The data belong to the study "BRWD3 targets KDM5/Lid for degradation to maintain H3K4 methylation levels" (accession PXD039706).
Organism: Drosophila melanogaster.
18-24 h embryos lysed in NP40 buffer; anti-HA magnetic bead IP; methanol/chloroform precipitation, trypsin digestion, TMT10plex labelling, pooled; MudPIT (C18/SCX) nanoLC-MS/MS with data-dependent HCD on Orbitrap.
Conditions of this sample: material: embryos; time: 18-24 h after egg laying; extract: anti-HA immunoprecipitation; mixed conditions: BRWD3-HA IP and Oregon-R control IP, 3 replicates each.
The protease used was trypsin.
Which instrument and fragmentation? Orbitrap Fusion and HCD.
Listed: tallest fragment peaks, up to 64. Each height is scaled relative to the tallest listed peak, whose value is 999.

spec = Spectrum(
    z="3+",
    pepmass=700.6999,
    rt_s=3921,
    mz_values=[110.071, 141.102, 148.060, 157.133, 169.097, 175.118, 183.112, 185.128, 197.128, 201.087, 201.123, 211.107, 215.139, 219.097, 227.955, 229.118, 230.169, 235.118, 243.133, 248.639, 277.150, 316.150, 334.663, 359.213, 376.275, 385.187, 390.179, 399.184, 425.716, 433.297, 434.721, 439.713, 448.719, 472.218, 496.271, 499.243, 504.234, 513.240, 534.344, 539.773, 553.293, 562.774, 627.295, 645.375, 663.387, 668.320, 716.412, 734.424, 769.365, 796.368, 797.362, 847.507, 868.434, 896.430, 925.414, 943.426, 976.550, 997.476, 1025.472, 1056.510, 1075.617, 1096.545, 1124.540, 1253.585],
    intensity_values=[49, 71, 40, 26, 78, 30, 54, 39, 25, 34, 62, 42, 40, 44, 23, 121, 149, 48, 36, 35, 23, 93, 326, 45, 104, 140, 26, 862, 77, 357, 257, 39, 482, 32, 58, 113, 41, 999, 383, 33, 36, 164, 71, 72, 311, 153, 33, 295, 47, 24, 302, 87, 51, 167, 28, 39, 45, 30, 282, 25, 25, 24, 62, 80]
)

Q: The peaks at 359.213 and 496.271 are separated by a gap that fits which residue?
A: A residue mass of 137.059, that of histidine (H), matches the observed gap of 137.058.

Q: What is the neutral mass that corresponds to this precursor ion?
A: 2099.078 Da, from (m/z − 1.00728) × 3.

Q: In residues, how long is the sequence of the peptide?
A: Peptide length = 15 residues.

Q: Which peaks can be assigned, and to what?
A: 376.28: y1 +K(+229.16), 433.30: y2 +G, 534.34: y3 +T, 663.39: y4 +E, 734.42: y5 +A, 847.51: y6 +L, 976.55: y7 +E, 1075.62: y8 +V, 359.21: b1 +(+229.16)-E, 496.27: b2 +H, 248.64: b2 2+, 553.29: b3 +G, 277.15: b3 2+, 668.32: b4 +D, 334.66: b4 2+, 797.36: b5 +E, 399.18: b5 2+, 896.43: b6 +V, 448.72: b6 2+, 1025.47: b7 +E, 513.24: b7 2+, 1124.54: b8 +V, 562.77: b8 2+, 1253.59: b9 +E, 627.30: b9 2+, 645.38: y4-H2O, 716.41: y5-H2O, 390.18: b5-H2O 2+, 439.71: b6-H2O 2+, 504.23: b7-H2O 2+, 769.37: a5, 868.43: a6, 997.48: a7, 1096.55: a8, 157.13: int(LA-CO), 185.13: int(LA), 201.09: int(AE), 201.12: int(EV-CO), 211.11: int(EV-H2O), 215.14: int(EL-CO), 229.12: int(EV), 243.13: int(EL), 110.07: imm. H, 230.17: intact tag

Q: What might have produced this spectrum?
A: (+229.16)-EHGDEVEVELAETGK(+229.16)
Estimated probability: 99%

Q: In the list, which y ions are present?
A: y1, y2, y3, y4, y5, y6, y7 and y8.